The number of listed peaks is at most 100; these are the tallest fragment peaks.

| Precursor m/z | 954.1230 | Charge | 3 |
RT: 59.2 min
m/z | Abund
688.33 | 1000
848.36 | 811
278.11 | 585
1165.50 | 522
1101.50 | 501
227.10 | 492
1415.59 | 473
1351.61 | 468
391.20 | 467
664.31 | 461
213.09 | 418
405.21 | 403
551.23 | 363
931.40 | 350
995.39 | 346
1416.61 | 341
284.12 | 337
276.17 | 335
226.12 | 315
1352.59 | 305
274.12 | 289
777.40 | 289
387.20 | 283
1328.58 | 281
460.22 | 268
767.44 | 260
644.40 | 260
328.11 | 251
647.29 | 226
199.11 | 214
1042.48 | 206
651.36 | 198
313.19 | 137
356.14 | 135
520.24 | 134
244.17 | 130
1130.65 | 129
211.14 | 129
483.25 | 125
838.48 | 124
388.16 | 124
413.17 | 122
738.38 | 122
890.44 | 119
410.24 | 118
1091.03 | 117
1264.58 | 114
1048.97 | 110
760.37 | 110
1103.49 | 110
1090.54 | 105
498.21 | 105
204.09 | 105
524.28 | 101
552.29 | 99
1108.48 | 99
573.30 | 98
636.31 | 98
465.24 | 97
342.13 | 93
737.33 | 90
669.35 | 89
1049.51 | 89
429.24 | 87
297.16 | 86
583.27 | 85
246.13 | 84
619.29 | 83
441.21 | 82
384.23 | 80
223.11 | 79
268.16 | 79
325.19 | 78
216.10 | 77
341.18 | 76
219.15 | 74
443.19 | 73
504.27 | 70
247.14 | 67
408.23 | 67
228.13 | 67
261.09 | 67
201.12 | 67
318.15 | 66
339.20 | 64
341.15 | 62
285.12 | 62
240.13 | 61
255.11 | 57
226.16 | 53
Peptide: YNLC[Carbamidomethyl]IIPIGGGTSVSYGLM[Oxidation]C[Carbamidomethyl]PADETR
Confidence: confident, 99%
Mods: carbamidomethylation on C4, oxidation on M19 and carbamidomethylation on C20
Matched intensity: 56%
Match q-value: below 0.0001
Protein's organism: Mus musculus
Observed mass: 2859.347 Da
Peaks accounted for: {"y2+": 276.17, "y3+": 405.21, "y4+": 520.24, "y6+": 688.33, "y7+": 848.36, "y8+": 995.39, "y8++": 498.21, "y9+": 1108.48, "y10+": 1165.50, "y11+": 1328.58, "y12+": 1415.59, "y20++": 1042.48, "b2+": 278.11, "b3+": 391.20, "b4+": 551.23, "b5+": 664.31, "b6+": 777.40, "y3-H2O+": 387.20, "y8-CH4SO+": 931.40, "y10-CH4SO+": 1101.50, "b2-NH3+": 261.09, "b5-NH3+": 647.29, "b6-NH3+": 760.37, "IP internal": 211.14, "GGT internal": 216.10, "NL internal": 228.13, "LC[Carbamidomethyl]-CO internal": 246.13, "PIG internal": 268.16, "LC[Carbamidomethyl] internal": 274.12, "PAD internal": 284.12, "GLM[Oxidation] internal": 318.15, "PIGG internal": 325.19, "NLC[Carbamidomethyl] internal": 388.16, "PADE internal": 413.17, "PIGGGT internal": 483.25}

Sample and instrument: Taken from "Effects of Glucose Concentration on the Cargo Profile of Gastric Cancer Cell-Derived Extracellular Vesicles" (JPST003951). The origin of the sample is Mus musculus. The study asks how glucose availability shapes the cargo of extracellular vesicles released by gastric cancer cells. GAN-KP mouse gastric cancer cells were cultured in normal glucose, high glucose or long-term high glucose (a model of chronic diabetes), and EVs from the conditioned media were profiled by proteomics and transcriptomics. Recorded for this sample: strain: GAN-KP gastric cancer cells; material: extracellular vesicles from conditioned medium. Digested with trypsin. The data come from Q Exactive.